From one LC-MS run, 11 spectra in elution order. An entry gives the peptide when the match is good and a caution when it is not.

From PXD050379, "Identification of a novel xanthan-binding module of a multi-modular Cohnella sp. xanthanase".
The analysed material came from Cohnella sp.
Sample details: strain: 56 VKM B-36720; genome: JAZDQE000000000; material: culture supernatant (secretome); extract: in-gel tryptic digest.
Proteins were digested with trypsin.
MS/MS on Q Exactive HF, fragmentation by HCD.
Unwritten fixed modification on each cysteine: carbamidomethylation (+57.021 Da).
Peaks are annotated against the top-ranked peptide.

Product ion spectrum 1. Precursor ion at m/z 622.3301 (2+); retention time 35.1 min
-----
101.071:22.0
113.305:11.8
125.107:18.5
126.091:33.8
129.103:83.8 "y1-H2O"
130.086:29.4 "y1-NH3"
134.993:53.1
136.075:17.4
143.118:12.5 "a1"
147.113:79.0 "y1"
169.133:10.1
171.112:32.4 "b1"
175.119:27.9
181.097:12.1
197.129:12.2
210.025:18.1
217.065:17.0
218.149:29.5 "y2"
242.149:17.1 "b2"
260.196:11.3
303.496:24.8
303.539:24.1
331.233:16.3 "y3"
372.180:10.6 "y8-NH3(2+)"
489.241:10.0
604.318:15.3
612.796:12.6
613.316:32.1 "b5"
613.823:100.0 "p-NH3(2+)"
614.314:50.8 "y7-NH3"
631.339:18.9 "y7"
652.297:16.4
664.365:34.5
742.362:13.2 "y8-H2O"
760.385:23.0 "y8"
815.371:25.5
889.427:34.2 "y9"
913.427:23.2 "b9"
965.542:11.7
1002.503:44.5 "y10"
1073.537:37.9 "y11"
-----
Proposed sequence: (+42.01)-KALEEAGGDIAK
Probability: 90%
Chemical formula: C53H90N14O20
Bonds covered: 8 of 11
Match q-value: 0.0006

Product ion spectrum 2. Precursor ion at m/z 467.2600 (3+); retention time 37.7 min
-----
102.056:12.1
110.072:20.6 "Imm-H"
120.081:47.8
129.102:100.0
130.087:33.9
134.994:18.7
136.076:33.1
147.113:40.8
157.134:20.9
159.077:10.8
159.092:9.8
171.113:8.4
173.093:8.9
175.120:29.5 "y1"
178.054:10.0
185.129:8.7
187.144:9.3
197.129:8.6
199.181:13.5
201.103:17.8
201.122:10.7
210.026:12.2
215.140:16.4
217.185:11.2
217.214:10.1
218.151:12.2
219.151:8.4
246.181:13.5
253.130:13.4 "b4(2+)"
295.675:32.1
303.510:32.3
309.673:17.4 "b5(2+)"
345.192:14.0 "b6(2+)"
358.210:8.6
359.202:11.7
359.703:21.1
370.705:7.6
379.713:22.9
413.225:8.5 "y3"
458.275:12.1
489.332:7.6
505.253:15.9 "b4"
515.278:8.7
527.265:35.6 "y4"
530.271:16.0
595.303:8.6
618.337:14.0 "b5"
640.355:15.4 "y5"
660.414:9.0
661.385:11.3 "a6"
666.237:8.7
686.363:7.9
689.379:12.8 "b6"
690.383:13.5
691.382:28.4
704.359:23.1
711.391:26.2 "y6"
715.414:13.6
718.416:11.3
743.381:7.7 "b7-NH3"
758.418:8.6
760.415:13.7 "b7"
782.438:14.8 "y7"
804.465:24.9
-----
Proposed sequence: (+26.02)-INHNIAALNTHR
Probability: 70%

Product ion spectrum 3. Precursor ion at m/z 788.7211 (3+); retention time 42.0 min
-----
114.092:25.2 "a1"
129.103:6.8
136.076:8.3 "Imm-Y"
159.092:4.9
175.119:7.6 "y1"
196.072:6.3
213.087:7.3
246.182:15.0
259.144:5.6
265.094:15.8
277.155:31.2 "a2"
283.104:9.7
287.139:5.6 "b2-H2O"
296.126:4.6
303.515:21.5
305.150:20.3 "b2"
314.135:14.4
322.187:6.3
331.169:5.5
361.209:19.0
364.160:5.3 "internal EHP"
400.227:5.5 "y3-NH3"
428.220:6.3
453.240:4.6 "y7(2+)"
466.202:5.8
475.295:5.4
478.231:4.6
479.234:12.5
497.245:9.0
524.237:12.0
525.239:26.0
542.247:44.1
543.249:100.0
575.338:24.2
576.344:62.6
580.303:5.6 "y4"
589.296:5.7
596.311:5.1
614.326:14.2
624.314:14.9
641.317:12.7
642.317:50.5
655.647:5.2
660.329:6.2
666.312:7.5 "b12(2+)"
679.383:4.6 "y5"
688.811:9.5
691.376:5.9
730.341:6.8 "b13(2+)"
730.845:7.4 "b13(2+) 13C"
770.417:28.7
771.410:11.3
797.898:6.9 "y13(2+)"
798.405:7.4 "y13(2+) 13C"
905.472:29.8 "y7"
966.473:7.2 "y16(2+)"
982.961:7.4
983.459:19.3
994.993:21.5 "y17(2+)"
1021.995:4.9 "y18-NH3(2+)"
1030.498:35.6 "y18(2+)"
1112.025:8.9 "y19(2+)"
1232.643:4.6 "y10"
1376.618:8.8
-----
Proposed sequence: (+42.01)-VYAGAEHPHQAQQPEVYELR
Probability: 65%

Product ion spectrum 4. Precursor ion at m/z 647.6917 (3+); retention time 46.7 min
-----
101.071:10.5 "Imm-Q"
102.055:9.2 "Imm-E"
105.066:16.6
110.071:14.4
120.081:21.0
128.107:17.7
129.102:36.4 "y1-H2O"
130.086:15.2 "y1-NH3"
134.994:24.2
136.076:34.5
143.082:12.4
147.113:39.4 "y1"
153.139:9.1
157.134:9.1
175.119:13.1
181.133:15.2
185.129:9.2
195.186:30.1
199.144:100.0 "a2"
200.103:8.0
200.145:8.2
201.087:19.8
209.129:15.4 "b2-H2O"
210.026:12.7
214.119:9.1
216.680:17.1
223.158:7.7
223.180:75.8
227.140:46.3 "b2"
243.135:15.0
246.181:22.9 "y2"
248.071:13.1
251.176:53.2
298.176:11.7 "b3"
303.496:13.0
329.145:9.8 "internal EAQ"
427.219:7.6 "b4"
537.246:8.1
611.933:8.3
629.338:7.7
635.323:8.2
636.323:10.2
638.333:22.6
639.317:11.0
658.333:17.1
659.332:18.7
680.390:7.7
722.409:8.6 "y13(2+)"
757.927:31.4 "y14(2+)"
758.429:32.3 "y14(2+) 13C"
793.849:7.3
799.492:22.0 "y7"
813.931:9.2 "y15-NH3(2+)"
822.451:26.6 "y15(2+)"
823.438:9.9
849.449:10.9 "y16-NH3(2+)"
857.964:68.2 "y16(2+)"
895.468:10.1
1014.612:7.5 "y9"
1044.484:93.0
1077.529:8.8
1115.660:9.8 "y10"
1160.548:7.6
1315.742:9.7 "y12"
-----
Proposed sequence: (+42.01)-AIAEAQAETSKPTLIEVK
Probability: 80%

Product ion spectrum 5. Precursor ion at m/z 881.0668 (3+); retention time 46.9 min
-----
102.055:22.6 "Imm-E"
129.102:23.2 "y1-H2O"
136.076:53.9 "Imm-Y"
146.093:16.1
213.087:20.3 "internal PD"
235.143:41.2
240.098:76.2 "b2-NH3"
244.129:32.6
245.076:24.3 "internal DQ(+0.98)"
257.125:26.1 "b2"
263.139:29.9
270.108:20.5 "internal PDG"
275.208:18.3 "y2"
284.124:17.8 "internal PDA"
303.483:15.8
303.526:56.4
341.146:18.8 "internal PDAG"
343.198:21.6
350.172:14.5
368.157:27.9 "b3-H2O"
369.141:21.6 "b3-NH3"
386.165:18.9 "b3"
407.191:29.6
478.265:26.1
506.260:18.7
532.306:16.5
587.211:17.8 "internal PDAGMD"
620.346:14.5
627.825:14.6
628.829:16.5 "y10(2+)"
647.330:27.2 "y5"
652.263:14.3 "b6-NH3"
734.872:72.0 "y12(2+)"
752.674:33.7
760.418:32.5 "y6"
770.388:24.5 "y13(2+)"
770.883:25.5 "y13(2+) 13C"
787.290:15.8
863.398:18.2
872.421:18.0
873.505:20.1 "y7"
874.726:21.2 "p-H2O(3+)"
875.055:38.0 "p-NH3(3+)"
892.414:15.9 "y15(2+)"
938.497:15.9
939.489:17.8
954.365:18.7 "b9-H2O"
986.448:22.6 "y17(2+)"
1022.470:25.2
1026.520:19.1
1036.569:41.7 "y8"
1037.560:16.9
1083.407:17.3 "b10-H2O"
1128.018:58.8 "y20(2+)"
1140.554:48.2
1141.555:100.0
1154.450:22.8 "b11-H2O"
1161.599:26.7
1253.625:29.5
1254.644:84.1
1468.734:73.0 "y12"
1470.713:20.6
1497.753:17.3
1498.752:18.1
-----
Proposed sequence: QQEPDAGMDQ(+0.98)APDGYYILNEEKK as its M+1 isotope
Probability: 90%
Chemical formula: C113H170N28O43S
Bonds covered: 12 of 22

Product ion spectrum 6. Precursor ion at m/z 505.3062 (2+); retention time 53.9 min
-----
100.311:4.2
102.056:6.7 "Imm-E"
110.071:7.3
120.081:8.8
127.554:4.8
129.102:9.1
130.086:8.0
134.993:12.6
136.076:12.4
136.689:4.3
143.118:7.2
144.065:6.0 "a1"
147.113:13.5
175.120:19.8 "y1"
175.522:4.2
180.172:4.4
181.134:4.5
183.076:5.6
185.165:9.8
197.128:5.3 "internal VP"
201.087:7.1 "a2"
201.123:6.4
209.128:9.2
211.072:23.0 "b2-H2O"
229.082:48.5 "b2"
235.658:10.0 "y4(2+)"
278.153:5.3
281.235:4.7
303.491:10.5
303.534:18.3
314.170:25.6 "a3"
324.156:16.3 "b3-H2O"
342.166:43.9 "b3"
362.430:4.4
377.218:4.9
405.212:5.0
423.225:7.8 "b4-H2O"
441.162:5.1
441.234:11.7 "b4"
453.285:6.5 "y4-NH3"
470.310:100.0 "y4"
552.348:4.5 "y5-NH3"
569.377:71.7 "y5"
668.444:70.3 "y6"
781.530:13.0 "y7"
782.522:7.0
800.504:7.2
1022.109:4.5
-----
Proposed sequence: (+42.01)-EGLVVPVVR
Probability: 80%

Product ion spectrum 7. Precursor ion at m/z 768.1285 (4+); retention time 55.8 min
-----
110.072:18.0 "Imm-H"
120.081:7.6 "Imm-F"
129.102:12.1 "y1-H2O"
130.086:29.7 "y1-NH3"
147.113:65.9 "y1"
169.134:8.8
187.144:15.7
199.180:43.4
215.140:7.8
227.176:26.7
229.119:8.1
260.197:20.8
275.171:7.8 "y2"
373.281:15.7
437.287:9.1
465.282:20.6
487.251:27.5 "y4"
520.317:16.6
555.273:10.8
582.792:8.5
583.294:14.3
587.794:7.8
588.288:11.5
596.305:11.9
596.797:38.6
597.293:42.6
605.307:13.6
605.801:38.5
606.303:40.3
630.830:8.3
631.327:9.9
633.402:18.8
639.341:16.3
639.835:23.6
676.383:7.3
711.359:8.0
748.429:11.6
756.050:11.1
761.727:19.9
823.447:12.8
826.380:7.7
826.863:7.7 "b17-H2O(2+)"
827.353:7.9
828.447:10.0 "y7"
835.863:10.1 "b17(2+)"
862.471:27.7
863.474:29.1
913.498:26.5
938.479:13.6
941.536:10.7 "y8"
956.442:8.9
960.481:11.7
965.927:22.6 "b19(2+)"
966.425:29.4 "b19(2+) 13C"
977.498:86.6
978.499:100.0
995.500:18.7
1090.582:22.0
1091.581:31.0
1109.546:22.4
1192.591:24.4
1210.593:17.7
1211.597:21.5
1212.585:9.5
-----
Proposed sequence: SMAGLDGAHSSEFHAATPYPVIDLLPDQK as its M+2 isotope
Probability: 90%
Chemical formula: C136H207N35O44S
Bonds covered: 7 of 28
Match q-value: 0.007

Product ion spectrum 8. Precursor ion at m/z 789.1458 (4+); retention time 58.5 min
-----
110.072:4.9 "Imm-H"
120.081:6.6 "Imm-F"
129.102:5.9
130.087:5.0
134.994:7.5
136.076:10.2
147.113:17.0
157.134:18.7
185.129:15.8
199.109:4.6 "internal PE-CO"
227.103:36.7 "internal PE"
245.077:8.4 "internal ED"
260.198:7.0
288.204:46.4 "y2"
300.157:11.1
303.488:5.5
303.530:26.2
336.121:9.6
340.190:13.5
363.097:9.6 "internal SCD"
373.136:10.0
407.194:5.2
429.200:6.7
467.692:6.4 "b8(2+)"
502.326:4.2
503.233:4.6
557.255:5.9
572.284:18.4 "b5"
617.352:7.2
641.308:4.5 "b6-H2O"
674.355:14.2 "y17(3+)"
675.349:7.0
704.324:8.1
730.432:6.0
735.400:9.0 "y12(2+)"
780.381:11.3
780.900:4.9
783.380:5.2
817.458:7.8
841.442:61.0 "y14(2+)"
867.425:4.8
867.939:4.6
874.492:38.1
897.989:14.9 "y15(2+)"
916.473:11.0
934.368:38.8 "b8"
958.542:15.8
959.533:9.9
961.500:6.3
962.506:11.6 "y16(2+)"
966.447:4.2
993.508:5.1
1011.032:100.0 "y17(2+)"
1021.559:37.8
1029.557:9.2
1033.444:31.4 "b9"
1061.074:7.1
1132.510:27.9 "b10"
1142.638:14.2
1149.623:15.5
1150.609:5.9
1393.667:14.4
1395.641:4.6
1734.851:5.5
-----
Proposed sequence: HTSFVSCDVVPEIPDDITIEIRPEDLR as its M+1 isotope
Probability: 90%
Chemical formula: C137H218N36O47S
Bonds covered: 9 of 26
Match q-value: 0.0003

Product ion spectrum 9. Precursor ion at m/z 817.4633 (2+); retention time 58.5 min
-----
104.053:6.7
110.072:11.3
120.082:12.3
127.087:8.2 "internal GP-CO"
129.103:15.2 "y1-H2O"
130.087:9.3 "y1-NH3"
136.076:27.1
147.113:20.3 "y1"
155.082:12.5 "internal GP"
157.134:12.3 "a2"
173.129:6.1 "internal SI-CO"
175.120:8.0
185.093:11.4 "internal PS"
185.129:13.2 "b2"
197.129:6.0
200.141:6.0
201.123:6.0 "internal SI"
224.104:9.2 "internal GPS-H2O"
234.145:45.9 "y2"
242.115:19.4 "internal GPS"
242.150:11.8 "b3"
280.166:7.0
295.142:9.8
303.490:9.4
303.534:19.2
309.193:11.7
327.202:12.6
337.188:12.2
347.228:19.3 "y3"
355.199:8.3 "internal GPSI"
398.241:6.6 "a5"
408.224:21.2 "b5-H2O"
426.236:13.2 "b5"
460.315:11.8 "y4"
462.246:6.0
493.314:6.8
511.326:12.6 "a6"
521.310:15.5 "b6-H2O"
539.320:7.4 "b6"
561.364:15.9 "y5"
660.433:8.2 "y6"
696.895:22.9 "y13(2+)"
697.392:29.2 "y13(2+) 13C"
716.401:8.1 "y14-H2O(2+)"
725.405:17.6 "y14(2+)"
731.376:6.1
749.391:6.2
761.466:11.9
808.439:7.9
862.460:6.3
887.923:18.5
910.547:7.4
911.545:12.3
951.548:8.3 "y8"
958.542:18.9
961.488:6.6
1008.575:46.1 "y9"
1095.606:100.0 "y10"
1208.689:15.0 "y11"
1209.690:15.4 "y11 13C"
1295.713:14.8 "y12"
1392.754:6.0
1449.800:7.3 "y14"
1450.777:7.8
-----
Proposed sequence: LAGPSISGW(+3.99)TVTLISK
Probability: 90%
Chemical formula: C74H124N18O23
Bonds covered: 13 of 15
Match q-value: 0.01

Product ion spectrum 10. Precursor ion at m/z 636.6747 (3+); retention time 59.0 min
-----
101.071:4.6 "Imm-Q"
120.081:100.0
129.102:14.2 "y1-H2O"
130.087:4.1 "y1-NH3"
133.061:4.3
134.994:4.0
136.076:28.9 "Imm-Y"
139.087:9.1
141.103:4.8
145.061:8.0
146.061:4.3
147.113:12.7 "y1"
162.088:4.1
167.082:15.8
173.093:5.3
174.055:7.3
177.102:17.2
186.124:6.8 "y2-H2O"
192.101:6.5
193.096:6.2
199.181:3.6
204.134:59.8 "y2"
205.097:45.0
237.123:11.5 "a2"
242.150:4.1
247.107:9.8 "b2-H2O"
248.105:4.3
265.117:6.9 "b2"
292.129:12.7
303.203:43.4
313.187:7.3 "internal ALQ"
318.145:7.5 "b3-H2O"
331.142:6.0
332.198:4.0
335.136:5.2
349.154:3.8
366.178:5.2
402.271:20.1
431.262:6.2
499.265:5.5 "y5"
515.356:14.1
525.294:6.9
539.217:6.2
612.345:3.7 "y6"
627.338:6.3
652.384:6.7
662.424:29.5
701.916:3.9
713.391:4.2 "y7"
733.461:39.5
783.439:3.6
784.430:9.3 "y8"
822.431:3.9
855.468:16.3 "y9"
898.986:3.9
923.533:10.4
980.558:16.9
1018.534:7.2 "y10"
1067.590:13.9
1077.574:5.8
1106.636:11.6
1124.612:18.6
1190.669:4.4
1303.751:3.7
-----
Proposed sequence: YTALQLAQYAATLASHGK as its M+1 isotope
Probability: 98%
Chemical formula: C86H135N23O26
Bonds covered: 9 of 17
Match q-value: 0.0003

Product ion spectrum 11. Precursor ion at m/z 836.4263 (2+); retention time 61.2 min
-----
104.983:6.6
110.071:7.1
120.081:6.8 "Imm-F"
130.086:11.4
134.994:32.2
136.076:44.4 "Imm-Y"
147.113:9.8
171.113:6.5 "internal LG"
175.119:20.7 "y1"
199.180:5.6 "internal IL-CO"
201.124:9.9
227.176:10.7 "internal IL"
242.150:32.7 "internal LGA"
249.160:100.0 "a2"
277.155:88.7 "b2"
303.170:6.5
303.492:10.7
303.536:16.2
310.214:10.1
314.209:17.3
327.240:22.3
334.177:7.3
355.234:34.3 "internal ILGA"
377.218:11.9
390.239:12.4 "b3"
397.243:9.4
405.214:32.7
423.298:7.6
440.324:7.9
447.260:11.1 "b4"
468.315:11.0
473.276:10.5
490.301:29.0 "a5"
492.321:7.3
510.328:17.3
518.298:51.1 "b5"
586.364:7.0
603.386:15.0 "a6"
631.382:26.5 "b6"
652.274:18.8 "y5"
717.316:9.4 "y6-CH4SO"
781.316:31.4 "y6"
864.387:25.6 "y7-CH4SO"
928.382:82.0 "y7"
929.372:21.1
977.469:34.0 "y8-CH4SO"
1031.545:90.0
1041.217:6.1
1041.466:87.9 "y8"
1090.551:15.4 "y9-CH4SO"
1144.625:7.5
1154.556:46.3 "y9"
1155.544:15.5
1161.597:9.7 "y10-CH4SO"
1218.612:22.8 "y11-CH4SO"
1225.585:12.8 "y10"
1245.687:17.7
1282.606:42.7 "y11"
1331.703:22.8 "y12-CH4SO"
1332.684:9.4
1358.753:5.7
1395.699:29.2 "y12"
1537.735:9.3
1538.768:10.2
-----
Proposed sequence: YILGAILFENTM(+15.99)N(+0.98)R
Probability: 60%
Alternatives: YILGAILFEN(+0.98)TM(+15.99)NR (35%)